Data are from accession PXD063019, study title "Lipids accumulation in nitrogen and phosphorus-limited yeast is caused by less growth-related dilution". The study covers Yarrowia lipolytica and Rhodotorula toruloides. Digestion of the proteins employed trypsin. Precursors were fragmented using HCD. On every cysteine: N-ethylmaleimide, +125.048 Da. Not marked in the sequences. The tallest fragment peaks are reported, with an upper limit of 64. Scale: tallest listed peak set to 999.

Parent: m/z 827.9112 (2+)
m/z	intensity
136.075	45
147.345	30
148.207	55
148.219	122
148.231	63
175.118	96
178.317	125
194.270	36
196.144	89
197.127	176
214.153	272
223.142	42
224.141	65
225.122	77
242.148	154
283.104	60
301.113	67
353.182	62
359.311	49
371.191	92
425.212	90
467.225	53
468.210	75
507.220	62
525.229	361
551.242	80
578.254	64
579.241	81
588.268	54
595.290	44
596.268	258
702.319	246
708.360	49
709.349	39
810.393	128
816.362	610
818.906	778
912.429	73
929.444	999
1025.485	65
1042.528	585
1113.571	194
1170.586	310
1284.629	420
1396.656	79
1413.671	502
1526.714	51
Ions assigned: 175.12 = y1 | 425.21 = y3 | 702.32 = y6 | 816.36 = y7 | 929.44 = y8 | 1042.53 = y9 | 1113.57 = y10 | 1170.59 = y11 | 1284.63 = y12 | 1413.67 = y13 | 242.15 = b2 | 371.19 = b3 | 1396.66 = y13-NH3 | 224.14 = b2-H2O | 225.12 = b2-NH3 | 353.18 = b3-H2O | 467.23 = b4-H2O | 468.21 = b4-NH3 | 525.23 = b5-NH3 | 596.27 = b6-NH3 | 708.36 = b7-H2O | 709.35 = b7-NH3 | 214.15 = a2 | 818.91 = precursor-H2O 2+ | 283.10 = internal ENG-H2O | 301.11 = internal ENG | 136.08 = imm. Y
Shortlist: {"QLENGAILNGGYSYR": "99%"}
Calculated mass: 1653.8111 Da
Explained intensity: 82%
Bond coverage: 10 of 14
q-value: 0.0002
Neutral mass: 1653.808 Da
Stretches of unproven order: Q1-L2, G10-Y12, S13-Y14